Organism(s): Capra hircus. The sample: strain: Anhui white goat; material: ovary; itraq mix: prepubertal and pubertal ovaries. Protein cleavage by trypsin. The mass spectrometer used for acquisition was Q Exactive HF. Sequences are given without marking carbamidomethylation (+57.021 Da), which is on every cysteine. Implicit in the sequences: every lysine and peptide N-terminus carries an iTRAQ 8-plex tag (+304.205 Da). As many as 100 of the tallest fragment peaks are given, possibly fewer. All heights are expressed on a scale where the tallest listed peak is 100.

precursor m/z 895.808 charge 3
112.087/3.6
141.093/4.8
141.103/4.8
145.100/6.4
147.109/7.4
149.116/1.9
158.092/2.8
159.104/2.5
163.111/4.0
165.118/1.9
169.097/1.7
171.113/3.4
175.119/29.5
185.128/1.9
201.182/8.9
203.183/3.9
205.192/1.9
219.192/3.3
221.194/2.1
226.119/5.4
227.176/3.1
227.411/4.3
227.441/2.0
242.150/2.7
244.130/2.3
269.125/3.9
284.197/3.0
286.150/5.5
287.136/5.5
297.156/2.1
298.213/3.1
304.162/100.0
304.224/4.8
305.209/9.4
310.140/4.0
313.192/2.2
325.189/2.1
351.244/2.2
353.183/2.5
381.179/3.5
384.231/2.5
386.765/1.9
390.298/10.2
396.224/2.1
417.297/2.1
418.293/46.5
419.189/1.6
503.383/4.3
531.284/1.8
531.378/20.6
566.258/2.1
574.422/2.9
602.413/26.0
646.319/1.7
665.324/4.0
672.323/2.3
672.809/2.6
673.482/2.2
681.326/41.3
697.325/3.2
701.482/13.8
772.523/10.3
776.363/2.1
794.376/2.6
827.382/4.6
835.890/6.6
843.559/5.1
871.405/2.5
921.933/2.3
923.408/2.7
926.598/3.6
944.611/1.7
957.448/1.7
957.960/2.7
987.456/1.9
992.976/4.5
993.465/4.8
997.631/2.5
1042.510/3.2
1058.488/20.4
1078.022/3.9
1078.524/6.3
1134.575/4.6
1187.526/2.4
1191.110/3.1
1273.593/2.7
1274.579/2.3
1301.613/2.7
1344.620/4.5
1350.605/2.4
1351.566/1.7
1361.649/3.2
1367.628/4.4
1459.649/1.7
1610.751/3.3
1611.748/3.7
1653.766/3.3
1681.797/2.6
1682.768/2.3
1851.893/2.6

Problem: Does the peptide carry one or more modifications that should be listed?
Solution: No, nothing to report.

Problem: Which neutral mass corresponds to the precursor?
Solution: Take the m/z, subtract 1.00728, multiply what remains by 3, and you get 2684.402 Da.

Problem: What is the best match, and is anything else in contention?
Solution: LLAVAATAPPDAPNREEVFDER
Posterior probability: 99%

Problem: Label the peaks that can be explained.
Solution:
- 175.119: y1
- 304.162: y2
- 419.189: y3
- 566.258: y4
- 665.324: y5
- 794.376: y6
- 923.408: y7
- 1361.649: y11
- 681.326: y11++
- 835.890: y14++
- 871.405: y15++
- 921.933: y16++
- 957.448: y17++
- 992.976: y18++
- 1042.510: y19++
- 1078.022: y20++
- 1134.575: y21++
- 418.293: b1
- 531.378: b2
- 602.413: b3
- 701.482: b4
- 772.523: b5
- 843.559: b6
- 944.611: b7
- 158.092: y1-NH3
- 286.150: y2-H2O
- 287.136: y2-NH3
- 776.363: y6-H2O
- 1273.593: y10-NH3
- 1344.620: y11-NH3
- 672.323: y11-H2O++
- 672.809: y11-NH3++
- 1459.649: y12-NH3
- 1653.766: y14-NH3
- 827.382: y14-NH3++
- 926.598: b7-H2O
- 997.631: b8-H2O
- 390.298: a1
- 503.383: a2
- 574.422: a3
- 141.103: internal-AP-CO
- 169.097: internal-AP
- 171.113: internal-AV
- 185.128: internal-LA
- 226.119: internal-AAT-H2O
- 242.150: internal-AVA
- 244.130: internal-AAT
- 284.197: internal-LAV
- 310.140: internal-PPD
- 381.179: internal-APPD
- 112.087: immonium R-NH3
- 1078.524: y20++ M+1

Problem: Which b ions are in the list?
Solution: b1, b2, b3, b4, b5, b6 and b7.